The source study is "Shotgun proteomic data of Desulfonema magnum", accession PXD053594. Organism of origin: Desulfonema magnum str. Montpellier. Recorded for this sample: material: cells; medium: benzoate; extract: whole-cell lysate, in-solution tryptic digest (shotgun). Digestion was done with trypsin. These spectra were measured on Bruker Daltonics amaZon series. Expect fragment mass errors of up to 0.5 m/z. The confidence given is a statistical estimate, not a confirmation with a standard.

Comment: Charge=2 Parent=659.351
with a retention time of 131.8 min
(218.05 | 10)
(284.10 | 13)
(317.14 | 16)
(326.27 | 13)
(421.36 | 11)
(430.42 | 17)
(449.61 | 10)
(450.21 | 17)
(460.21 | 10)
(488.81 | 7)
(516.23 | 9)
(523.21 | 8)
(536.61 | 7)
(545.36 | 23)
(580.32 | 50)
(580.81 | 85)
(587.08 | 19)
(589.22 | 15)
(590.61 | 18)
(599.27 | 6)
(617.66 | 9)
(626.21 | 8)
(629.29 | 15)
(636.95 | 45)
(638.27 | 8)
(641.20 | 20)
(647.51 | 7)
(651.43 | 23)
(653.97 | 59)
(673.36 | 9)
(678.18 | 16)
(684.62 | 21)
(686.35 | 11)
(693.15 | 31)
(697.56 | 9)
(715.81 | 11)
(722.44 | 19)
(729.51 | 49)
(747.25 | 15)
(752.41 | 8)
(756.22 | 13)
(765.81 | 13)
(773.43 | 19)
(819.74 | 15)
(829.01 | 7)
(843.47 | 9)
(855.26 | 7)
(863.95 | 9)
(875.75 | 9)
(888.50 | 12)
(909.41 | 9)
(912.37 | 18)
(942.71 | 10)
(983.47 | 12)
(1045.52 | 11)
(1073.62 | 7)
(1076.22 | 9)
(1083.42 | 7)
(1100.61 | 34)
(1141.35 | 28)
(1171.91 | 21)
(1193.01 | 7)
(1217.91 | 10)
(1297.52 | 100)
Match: ASWDEALDLVAK 0.99
Mods: none
Calculated mass: 1316.6612 Da
Backbone bonds with an ion: 6 of 11
Neutral mass: 1316.687 Da
Order taken from the database: A1-S2, W3-D4, A6-L7, L9-V10, A11-K12
Fragment assignments:
(218.05 | 10) = n/a
(284.10 | 13) = n/a
(317.14 | 16) = a3 or y3
(326.27 | 13) = n/a
(421.36 | 11) = n/a
(430.42 | 17) = y4
(449.61 | 10) = n/a
(450.21 | 17) = n/a
(460.21 | 10) = b4
(488.81 | 7) = n/a
(516.23 | 9) = n/a
(523.21 | 8) = n/a
(536.61 | 7) = n/a
(545.36 | 23) = y5
(580.32 | 50) = y10^2
(580.81 | 85) = n/a
(587.08 | 19) = n/a
(589.22 | 15) = b5
(590.61 | 18) = n/a
(599.27 | 6) = n/a
(617.66 | 9) = n/a
(626.21 | 8) = n/a
(629.29 | 15) = n/a
(636.95 | 45) = n/a
(638.27 | 8) = n/a
(641.20 | 20) = n/a
(647.51 | 7) = n/a
(651.43 | 23) = n/a
(653.97 | 59) = n/a
(673.36 | 9) = n/a
(678.18 | 16) = n/a
(684.62 | 21) = n/a
(686.35 | 11) = n/a
(693.15 | 31) = n/a
(697.56 | 9) = n/a
(715.81 | 11) = n/a
(722.44 | 19) = n/a
(729.51 | 49) = y7
(747.25 | 15) = n/a
(752.41 | 8) = n/a
(756.22 | 13) = n/a
(765.81 | 13) = n/a
(773.43 | 19) = b7
(819.74 | 15) = n/a
(829.01 | 7) = n/a
(843.47 | 9) = n/a
(855.26 | 7) = n/a
(863.95 | 9) = n/a
(875.75 | 9) = n/a
(888.50 | 12) = b8
(909.41 | 9) = n/a
(912.37 | 18) = n/a
(942.71 | 10) = n/a
(983.47 | 12) = b9-H2O
(1045.52 | 11) = n/a
(1073.62 | 7) = n/a
(1076.22 | 9) = n/a
(1083.42 | 7) = n/a
(1100.61 | 34) = b10
(1141.35 | 28) = n/a
(1171.91 | 21) = n/a
(1193.01 | 7) = n/a
(1217.91 | 10) = n/a
(1297.52 | 100) = n/a